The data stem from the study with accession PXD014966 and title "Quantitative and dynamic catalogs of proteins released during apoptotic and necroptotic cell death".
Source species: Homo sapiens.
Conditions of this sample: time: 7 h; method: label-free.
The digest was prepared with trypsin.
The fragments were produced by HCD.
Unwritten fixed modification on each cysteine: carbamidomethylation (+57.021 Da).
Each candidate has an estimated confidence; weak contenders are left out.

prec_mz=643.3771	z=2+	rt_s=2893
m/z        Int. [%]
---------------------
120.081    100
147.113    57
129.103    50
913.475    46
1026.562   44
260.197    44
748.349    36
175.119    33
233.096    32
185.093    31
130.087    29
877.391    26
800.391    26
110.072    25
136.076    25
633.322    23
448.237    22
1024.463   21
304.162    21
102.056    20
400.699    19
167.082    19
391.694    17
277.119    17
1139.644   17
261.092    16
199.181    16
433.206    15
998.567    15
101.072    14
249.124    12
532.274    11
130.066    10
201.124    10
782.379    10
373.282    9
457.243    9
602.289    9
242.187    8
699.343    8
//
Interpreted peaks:
ion	m/z
y1 +K	147.113
y2 +L	260.197
y3 +I	373.282
b6	699.343
b7 +T	800.391
b7 2+	400.699
b8 +L	913.475
b8 2+	457.243
b9 +I	1026.562
b10 +L	1139.644
y1-H2O	129.103
y1-NH3	130.087
y2-H2O	242.187
b7-H2O	782.379
b7-H2O 2+	391.694
b8-H2O 2+	448.237
a9	998.567
Imm-Q	101.072
Imm-E	102.056
Candidate peptides:
- VRDEAQTLILK [almost certain, 99%]
Mods: none | Elemental formula: C56H100N16O18 | Precursor error: -0.4 ppm | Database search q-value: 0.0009 | Protein: Isoform 3 of CLIP-associating protein 2 (CLASP2, O75122-3) | Protein's organism: Homo sapiens | Precursor neutral mass: 1284.740 Da
Probable co-eluting peptide: EMFEDTVEER (2+), giving y1 175.119, b2 261.092, y2 304.162, y3 433.206, y4 532.274, y5 633.322, y6 748.349, y7 877.391, y8 1024.463